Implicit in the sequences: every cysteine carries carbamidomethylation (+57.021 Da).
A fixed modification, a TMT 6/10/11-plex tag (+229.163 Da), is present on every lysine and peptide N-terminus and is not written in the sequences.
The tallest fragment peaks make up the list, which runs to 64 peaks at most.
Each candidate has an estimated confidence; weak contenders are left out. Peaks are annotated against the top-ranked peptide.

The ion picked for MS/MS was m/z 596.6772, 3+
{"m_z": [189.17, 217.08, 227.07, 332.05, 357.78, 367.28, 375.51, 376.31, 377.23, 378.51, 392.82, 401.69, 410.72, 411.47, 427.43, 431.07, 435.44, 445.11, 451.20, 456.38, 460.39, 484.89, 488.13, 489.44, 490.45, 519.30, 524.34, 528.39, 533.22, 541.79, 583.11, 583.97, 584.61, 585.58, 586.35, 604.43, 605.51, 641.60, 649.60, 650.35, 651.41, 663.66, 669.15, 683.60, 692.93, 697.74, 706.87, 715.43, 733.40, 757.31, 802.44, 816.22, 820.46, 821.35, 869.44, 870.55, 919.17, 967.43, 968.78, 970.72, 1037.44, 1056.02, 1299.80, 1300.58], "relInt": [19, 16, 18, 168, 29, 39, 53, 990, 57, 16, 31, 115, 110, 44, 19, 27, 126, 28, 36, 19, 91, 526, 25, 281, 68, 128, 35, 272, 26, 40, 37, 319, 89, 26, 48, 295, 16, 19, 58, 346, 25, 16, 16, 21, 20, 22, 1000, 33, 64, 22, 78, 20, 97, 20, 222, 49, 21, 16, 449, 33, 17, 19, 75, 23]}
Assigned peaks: y1 +K 376.31, y2 +L 489.44, y3 +D 604.43, y4 +E 733.40, y4^2 367.28, y5 +S 820.46, y5^2 410.72, y6^2 +V 460.39, y7^2 +Y 541.79, b2 +II 456.38, b5 +SYY 869.44, b5^2 435.44, b6 +V 968.78, b6^2 484.89, b7^2 +S 528.39, b9 +ED 1299.80, b9^2 650.35, b10^2 +L 706.87, y3-H2O 586.35, y4-H2O 715.43, y5-H2O 802.44, y5-H2O^2 401.69, b7-H2O^2 519.30, b8-H2O^2 583.97, y1 13C 377.23, y2 13C 490.45, y3 13C 605.51, y5 13C 821.35, b5 13C 870.55
Best match: IISYYVSEDLK
Est. probability: 0.99
Modifications: only the fixed ones
Chemical formula: C78[13C]8H136N14[15N]2O24
Theoretical neutral mass: 1787.0122 Da
Mass error: -1.4 ppm
Matched intensity: 84%
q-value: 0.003
Measured neutral mass: 1787.010 Da
Residues the ladder does not order: I1-I2, S3-Y4

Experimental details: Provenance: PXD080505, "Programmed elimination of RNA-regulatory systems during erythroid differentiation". The study covers Homo sapiens and Mus musculus. Sample details: material: sorted blood reticulocytes; method: TMT multiplexed, SPS-MS3 with FAIMS; fraction: BPRP fraction 12. The peptides result from digestion with trypsin. The data were collected using CID fragmentation. The fragment scans are low resolution (about ±0.5 m/z).